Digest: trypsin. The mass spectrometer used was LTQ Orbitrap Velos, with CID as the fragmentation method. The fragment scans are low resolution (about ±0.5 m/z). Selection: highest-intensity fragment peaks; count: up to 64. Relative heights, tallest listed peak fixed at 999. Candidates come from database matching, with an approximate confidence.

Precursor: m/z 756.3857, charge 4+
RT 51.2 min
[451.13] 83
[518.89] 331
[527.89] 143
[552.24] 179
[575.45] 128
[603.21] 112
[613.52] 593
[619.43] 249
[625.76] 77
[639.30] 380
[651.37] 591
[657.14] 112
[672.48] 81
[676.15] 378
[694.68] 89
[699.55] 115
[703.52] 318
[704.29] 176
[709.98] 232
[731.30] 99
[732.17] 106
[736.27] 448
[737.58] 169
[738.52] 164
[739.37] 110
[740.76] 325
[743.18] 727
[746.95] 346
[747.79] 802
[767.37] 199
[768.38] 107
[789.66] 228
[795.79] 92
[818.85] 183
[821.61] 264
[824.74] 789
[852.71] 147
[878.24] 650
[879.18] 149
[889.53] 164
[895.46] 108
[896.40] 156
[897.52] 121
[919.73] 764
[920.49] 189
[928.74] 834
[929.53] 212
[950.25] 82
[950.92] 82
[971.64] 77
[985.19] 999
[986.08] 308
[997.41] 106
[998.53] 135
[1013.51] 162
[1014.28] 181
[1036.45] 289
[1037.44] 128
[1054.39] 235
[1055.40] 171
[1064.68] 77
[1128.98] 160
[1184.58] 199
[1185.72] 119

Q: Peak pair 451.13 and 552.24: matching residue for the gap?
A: That is a gap of 101.11, so it matches threonine (T) (residue mass 101.05).

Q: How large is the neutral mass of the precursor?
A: That works out to 3021.514 Da: (m/z − 1.00728) × 4.

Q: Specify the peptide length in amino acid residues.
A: Residue count: 26.

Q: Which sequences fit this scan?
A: RLQEQLSESIKPTMITIGTEQSTEM[+15.9949]R
P(correct): 99%
Could also be: none

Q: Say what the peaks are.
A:
* 985.19 = b17(2+)
* 928.74 = b16(2+)
* 824.74 = b22(3+)
* 919.73 = y16(2+) or b16-H2O(2+)
* 878.24 = b15(2+)
* 639.30 = y5
* 676.15 = b18(3+)
* 1036.45 = y9-H2O
* 821.61 = b14(2+)
* 1054.39 = y9
* 767.37 = y6
* 1184.58 = b10 or y21(2+)
* 552.24 = y4
* 1055.40 = y9 13C
* 1013.51 = b18(2+)
* 1128.98 = b20(2+)
* 896.40 = y7
* 1037.44 = y9-H2O 13C
* 657.14 = b11(2+) or b17(3+)
* 997.41 = y8
* 451.13 = y3
* 625.76 = y11-H2O(2+)

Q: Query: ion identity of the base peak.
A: Identity of m/z 985.19: b17(2+) - the first 17 residues (RLQEQLSESIKPTMITI), charge 2+.